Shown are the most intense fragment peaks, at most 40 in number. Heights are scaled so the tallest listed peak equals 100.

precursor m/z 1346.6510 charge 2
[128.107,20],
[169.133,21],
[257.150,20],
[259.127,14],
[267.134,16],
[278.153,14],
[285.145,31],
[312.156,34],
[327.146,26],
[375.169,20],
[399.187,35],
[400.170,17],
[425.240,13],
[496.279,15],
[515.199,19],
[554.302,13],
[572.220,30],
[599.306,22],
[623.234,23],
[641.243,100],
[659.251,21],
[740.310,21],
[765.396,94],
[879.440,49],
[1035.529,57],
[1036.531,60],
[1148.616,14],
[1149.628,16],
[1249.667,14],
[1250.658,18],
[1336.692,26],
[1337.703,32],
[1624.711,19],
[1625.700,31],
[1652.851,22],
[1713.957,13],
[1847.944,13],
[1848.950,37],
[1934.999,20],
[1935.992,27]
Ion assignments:
ion	m/z
a1	128.107
a2	257.150
b2-18	267.134
y2	278.153
b2	285.145
internal PNY	375.169
internal PVSD	399.187
b3	400.170
b4	515.199
y4	554.302
b5	572.220
internal PVSDIS	599.306
b6-18	641.243
b6	659.251
b7-18	740.310
y6	765.396
y7	879.440
y9	1035.529
y9 isotope	1036.531
y10	1148.616
y10 isotope	1149.628
y11	1249.667
y12	1336.692
y12 isotope	1337.703
y17	1847.944
y18	1934.999
y18 isotope	1935.992
Proposed sequence: (ac)-IEDDGSVSPVSDISTLGVNPNYLMK, probability 0.90
Error: -2.8 ppm; Matched intensity: 74%; Bond coverage: 15 of 24; Order not shown by the fragments: I1-E2, P9-I13, G17-V18, P20-N21, Y22-L23, M24-K25

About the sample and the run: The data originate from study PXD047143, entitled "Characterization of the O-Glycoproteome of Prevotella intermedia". The sample originates from Prevotella intermedia ATCC 25611 = DSM 20706. Recorded for this sample: strain: ATCC 25611. Proteins were subjected to digestion with trypsin. The experiment used Orbitrap Fusion Lumos as its mass spectrometer.